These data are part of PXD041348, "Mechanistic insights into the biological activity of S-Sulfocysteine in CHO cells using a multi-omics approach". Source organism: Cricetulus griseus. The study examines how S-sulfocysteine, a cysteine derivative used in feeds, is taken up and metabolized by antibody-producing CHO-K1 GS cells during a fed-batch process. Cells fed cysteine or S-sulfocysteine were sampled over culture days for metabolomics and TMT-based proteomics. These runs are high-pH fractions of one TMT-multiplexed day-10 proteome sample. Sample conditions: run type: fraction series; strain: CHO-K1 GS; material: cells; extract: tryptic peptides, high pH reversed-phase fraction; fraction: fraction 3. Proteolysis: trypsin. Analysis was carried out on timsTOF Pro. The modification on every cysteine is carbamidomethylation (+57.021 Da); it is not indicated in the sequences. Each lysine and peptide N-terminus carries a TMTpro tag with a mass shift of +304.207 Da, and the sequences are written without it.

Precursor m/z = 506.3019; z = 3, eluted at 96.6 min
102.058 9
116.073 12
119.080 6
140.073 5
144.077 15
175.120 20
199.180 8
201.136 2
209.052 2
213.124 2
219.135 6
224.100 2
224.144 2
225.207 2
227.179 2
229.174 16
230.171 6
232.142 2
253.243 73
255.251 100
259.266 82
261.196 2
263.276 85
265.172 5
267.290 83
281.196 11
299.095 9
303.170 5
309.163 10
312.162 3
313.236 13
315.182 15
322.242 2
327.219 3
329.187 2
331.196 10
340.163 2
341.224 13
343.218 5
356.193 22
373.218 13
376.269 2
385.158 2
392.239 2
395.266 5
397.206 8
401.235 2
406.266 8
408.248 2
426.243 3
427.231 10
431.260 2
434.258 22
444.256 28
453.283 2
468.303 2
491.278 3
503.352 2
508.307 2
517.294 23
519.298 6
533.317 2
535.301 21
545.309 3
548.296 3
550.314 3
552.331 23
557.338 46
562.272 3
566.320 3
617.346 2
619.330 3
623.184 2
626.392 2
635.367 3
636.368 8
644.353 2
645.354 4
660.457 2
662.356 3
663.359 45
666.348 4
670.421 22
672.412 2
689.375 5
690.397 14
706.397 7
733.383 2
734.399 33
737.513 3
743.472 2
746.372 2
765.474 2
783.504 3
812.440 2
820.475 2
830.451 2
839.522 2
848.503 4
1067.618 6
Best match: ETQALILAPTR
Confidence: 99%
Modifications: only the fixed ones
Calculated monoisotopic mass: 1515.8945 Da
Precursor error: -7.0 ppm
Protein match: Eukaryotic initiation factor 4A-III (Eif4a3, A0A8C2QNE7)
Protein positions: 106-116
Labelled peaks:
175.120 y1
356.193 y3-NH3
373.218 y3
395.266 int. ILAP
406.266 a1
426.243 y4-H2O
427.231 y4-NH3
434.258 b1
444.256 y4
517.294 b2-H2O
533.317 y10-H2O++
535.301 b2
557.338 y5
635.367 a3
645.354 b3-H2O
663.359 b3
670.421 y6
734.399 b4
783.504 y7
830.451 b5-NH3